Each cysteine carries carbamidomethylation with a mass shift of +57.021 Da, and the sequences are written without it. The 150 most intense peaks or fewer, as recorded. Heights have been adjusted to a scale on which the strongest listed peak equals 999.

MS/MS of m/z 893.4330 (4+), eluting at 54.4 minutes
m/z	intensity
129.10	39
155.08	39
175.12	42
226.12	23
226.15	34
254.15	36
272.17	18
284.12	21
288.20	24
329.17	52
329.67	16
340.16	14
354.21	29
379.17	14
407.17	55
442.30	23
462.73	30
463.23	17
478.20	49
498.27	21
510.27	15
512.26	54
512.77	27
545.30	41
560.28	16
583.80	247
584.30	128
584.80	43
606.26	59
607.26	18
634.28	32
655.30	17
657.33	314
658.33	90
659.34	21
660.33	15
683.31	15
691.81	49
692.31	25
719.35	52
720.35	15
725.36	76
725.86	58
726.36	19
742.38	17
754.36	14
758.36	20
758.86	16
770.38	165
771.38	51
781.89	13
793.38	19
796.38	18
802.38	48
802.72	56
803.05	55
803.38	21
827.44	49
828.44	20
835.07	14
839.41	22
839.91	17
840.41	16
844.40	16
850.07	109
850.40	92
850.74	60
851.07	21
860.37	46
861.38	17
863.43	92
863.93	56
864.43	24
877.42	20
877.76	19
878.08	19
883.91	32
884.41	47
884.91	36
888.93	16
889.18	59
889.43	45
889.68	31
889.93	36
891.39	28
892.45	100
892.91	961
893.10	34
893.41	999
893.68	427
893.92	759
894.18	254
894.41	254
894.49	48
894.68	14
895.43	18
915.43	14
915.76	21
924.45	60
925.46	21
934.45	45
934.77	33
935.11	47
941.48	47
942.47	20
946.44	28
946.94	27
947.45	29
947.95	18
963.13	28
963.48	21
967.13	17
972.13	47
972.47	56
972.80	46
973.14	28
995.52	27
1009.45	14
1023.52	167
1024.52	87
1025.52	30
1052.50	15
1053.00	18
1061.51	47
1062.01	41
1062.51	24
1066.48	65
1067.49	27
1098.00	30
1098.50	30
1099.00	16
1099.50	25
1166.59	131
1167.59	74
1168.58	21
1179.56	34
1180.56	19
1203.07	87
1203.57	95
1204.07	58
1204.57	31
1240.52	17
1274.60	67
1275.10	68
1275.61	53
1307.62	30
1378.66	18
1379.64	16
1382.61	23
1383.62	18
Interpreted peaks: 175.12 (y1); 560.28 (y6); 657.33 (y7); 329.17 (y7++); 827.44 (y9); 941.48 (y10); 1166.59 (y13); 583.80 (y13++); 725.36 (y16++); 1098.00 (y24++); 1274.60 (y28++); 850.07 (y28+++); 770.38 (b8); 924.45 (b10); 462.73 (b10++); 1023.52 (b11); 512.26 (b11++); 781.89 (b17++); 839.41 (b18++); 1061.51 (b23++); 1203.07 (b26++); 802.38 (b26+++); 877.42 (b29+++); 915.43 (b30+++); 934.45 (b31+++); 972.13 (b32+++); 742.38 (a8); 995.52 (a11); 888.93 (precursor-H2O++++); 889.18 (precursor-NH3++++); 155.08 (int(PG)); 226.12 (int(PGA)); 254.15 (int(PGV)); 284.12 (int(PGE)); 340.16 (int(PGAN)); 354.21 (int(PGAK)); 510.27 (int(PGANGL)); 329.67 (y7++ isotope); 463.23 (b10++ isotope); 512.77 (b11++ isotope); 584.30 (y13++ isotope); 584.80 (y13++ 2nd isotope); 658.33 (y7 isotope); 659.34 (y7 2nd isotope); 725.86 (y16++ isotope); 726.36 (y16++ 2nd isotope); 771.38 (b8 isotope); 802.72 (b26+++ isotope); 803.05 (b26+++ 2nd isotope); 803.38 (b26+++ 3rd isotope); 828.44 (y9 isotope); 839.91 (b18++ isotope); 840.41 (b18++ 2nd isotope); 850.40 (y28+++ isotope); 850.74 (y28+++ 2nd isotope); 851.07 (y28+++ 3rd isotope); 877.76 (b29+++ isotope); 878.08 (b29+++ 2nd isotope); 889.43 (precursor-NH3++++ isotope); 889.68 (precursor-NH3++++ 2nd isotope); 889.93 (precursor-NH3++++ 3rd isotope); 915.76 (b30+++ isotope); 925.46 (b10 isotope); 934.77 (b31+++ isotope); 935.11 (b31+++ 2nd isotope); 942.47 (y10 isotope); 972.47 (b32+++ isotope); 972.80 (b32+++ 2nd isotope); 973.14 (b32+++ 3rd isotope); 1024.52 (b11 isotope); 1025.52 (b11 2nd isotope); 1062.01 (b23++ isotope); 1062.51 (b23++ 2nd isotope); 1098.50 (y24++ isotope); 1099.00 (y24++ 2nd isotope); 1099.50 (y24++ 3rd isotope); 1167.59 (y13 isotope); 1168.58 (y13 2nd isotope); 1203.57 (b26++ isotope); 1204.07 (b26++ 2nd isotope); 1204.57 (b26++ 3rd isotope); 1275.10 (y28++ isotope); 1275.61 (y28++ 2nd isotope)
Likeliest peptide: GERGEAGIPGVPGAKGEDGKDGSPGEPGANGLPGAAGER - 0.90
Mods: none
Calculated mass: 3569.7095 Da
Precursor mass error: -1.8 ppm
Share of listed intensity explained: 43%
Protein match: Collagen alpha-1(III) chain (COL3A1, P02461)
Location: 447-485
Measured neutral mass: 3569.703 Da
Residues whose order the peaks leave open: G1-I8, P9-G10, P12-K15, G16-E17, G19-S23, P24-E26, P27-A29, G34-E38

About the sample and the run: The specimen is from Homo sapiens. Sample conditions: method: strong cation exchange fractionation; extract: strong cation exchange peptide fraction; fraction: SCX fraction 5. Digestion enzyme: trypsin. The spectra were recorded with HCD fragmentation.